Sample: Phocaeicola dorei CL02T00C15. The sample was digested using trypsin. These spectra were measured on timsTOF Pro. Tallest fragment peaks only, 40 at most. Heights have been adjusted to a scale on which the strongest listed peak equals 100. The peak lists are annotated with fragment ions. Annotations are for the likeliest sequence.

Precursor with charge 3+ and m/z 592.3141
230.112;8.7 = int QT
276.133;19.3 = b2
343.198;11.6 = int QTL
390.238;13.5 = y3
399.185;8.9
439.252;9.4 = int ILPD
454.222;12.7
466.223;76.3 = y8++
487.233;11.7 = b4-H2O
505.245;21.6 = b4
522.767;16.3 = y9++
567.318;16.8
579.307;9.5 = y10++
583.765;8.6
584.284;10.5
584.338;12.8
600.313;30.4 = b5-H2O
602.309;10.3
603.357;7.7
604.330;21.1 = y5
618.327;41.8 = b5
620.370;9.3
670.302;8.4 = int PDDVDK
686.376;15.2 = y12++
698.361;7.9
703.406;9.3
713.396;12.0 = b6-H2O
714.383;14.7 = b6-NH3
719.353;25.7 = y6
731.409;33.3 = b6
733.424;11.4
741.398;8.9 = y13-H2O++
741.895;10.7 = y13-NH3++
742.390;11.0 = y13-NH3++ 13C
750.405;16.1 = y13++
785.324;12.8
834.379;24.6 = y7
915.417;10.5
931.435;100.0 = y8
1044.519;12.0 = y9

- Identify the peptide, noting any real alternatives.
  FQQTLILPDDVDKDK (prob. 99%)

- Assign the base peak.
  m/z 931.435 represents y8, namely the last 8 residues (PDDVDKDK), charge 1+.